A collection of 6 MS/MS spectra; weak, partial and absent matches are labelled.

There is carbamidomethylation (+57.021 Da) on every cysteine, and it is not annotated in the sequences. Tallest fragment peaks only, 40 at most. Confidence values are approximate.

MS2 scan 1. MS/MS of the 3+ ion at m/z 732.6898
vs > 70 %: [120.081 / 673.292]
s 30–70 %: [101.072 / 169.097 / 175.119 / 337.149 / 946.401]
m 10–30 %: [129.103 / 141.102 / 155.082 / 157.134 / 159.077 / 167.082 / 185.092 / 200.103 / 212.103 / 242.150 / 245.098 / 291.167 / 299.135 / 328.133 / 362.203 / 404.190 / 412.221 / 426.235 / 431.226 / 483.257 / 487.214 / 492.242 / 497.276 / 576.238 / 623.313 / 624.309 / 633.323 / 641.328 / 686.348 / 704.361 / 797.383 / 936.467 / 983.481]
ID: no confident match

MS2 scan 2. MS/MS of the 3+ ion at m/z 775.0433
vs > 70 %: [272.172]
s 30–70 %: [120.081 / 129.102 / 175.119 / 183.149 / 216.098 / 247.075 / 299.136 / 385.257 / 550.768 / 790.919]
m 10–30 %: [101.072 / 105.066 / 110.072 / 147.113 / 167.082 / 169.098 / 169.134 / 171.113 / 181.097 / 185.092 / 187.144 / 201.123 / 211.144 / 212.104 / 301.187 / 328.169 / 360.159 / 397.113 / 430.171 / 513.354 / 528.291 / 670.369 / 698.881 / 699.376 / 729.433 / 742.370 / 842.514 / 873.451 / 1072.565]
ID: unassigned

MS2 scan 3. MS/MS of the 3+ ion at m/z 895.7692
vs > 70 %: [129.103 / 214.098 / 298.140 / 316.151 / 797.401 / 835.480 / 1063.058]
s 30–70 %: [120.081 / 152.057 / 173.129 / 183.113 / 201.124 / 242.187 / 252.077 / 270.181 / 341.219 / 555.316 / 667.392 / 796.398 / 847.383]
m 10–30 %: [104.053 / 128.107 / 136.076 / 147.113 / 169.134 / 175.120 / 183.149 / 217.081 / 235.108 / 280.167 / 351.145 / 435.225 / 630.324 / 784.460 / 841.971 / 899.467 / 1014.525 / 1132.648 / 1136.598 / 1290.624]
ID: no confident match

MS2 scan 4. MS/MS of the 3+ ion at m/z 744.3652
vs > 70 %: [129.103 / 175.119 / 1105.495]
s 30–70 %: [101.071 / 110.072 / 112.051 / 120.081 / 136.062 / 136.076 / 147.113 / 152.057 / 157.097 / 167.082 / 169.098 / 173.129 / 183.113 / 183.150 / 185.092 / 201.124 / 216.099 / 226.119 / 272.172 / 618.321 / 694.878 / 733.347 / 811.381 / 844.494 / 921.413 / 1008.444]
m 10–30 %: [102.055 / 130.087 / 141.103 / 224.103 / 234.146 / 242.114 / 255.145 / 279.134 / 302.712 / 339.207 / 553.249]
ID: none found

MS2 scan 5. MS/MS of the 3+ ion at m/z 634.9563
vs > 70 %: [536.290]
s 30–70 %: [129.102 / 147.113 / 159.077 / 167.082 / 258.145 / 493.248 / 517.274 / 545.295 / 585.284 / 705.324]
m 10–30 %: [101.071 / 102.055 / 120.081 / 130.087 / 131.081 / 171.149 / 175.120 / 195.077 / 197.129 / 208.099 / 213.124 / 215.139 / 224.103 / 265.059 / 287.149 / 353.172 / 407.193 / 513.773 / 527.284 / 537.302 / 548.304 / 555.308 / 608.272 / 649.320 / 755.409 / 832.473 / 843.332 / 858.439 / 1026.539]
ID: unidentified

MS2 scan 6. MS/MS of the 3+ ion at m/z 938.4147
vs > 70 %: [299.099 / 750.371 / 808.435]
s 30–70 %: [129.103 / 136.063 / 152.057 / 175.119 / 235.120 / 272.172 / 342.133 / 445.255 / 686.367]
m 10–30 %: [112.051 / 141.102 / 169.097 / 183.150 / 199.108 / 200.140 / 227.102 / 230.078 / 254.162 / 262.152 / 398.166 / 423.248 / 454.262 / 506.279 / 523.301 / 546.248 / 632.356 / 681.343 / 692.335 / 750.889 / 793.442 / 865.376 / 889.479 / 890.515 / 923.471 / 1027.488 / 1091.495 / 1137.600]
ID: unidentified

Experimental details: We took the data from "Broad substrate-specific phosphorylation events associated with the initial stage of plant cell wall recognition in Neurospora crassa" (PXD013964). organism=Neurospora crassa. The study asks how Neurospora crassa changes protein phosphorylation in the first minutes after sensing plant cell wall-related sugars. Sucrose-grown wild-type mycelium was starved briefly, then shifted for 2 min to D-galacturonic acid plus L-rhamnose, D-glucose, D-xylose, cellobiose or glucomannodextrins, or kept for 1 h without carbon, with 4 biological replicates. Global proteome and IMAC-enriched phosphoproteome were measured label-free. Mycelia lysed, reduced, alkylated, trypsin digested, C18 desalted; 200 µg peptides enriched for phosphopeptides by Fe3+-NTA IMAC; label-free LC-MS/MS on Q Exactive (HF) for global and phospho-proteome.